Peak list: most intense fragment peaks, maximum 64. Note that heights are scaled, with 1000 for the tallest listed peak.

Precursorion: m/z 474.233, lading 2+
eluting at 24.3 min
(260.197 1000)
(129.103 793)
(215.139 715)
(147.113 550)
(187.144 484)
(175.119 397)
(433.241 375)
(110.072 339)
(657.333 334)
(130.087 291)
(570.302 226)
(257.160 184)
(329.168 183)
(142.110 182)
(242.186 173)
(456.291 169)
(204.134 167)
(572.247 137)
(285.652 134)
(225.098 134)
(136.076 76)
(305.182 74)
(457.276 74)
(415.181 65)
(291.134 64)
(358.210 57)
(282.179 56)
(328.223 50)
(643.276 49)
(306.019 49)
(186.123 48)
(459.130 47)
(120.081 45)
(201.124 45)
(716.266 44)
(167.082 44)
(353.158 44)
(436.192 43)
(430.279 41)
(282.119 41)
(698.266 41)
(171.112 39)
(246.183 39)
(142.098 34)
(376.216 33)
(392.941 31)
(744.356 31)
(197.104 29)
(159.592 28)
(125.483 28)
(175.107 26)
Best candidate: [Formyl]-YVSHGATGK (0.90)
Share of listed intensity explained: 48%; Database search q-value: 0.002; Protein's organism: Homo sapiens; Neutral mass: 946.451 Da
Annotated peaks:
110.072 immonium H
129.103 y1-H2O
130.087 y1-NH3
136.076 immonium Y
147.113 y1
186.123 y2-H2O
204.134 y2
282.119 SHG internal
285.652 y6++
291.134 b2
305.182 y3
329.168 y7++
353.158 SHGA internal
358.210 y4-H2O
376.216 y4
433.241 y5
570.302 y6
572.247 b5
643.276 b6
657.333 y7

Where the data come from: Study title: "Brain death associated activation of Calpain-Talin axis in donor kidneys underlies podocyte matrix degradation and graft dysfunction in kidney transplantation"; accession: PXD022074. The specimen is from Homo sapiens. Experimental condition: run type: fraction series; material: kidney cortex biopsy, pooled; fraction: gel slice 14. Proteolysis: trypsin. Spectrometer: Q Exactive HF.